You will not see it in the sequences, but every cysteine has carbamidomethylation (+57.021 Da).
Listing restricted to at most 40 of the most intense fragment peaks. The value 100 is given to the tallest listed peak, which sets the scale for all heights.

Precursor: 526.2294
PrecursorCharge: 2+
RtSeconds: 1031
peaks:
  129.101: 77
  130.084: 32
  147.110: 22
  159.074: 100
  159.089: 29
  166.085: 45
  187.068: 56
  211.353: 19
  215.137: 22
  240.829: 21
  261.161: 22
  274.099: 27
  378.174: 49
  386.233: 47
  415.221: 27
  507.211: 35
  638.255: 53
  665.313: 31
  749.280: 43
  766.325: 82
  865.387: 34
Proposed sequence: DAVQMECAK
Probability: 99%
Alternative assignments: none found
Elemental formula: C41H70N12O16S2; Monoisotopic mass: 1050.4474 Da; Error: -3.0 ppm; Matched intensity: 67%; Bonds covered: 6 of 8; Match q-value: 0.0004; Precursor neutral mass: 1050.444 Da; Order not shown by the fragments: D1-A2, C7-A8
Fragment annotation: 159.074 a(2); 766.325 y(6); 129.101 y(1)-H2O; 187.068 b(2); 638.255 y(5); 378.174 y(3); 749.280 y(6)-NH3; 507.211 y(4); 865.387 y(7); 130.084 y(1)-NH3; 147.110 y(1)

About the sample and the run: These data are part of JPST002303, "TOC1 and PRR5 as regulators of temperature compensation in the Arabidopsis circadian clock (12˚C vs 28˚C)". The sample was obtained from Arabidopsis thaliana. Cleavage enzyme: trypsin. Fragment spectra were generated by HCD and measured on Orbitrap Exploris 480.